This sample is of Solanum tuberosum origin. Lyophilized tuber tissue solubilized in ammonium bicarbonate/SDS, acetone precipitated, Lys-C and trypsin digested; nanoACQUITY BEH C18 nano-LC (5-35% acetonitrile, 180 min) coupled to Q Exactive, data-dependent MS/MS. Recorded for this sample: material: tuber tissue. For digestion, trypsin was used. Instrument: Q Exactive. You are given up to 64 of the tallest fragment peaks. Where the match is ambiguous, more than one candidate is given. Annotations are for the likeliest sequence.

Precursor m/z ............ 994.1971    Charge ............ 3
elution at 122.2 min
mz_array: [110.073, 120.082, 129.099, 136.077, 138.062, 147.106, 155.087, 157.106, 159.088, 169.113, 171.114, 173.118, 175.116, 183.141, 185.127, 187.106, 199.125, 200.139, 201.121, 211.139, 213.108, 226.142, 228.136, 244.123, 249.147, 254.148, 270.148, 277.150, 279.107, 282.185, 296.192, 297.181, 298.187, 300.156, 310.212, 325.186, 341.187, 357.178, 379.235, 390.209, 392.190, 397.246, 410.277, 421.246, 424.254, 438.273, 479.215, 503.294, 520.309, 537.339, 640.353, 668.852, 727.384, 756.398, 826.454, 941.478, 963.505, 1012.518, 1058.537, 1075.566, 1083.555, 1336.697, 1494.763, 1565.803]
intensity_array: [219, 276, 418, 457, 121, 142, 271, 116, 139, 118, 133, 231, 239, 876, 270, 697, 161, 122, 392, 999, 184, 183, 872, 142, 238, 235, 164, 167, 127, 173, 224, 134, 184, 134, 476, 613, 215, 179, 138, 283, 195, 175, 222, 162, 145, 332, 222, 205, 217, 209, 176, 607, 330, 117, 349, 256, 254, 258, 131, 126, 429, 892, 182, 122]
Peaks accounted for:
110.073 immonium H
136.077 immonium Y
171.114 int. VA
185.127 int. IA
187.106 int. VS
200.139 a2
201.121 int. SL
228.136 b2
254.148 int. PGV
300.156 int. DIA
310.212 int. PLV
325.186 b3
357.178 int. DIAG
390.209 y3
397.246 int. PLVS
410.277 a4
421.246 b4-NH3
424.254 int. NPLV
438.273 b4
479.215 int. SLYD
503.294 y4
520.309 b5-NH3
537.339 b5
640.353 y5
668.852 y13 2+
727.384 y6
826.454 y7
941.478 y8
1012.518 y9
1083.555 y10
1336.697 y13
1494.763 y15
1565.803 y16
Best match: LNPLVSSLSLYDIAGTPGVAADVSHINTR
Confidence: 0.99
Runners-up: none found
Modifications: none | Elemental formula: C131H214N36O43 | Monoisotopic mass: 2979.5665 Da | Share of listed intensity explained: 59% | Cleavages seen: 15 of 28 | Observed mass: 2979.569 Da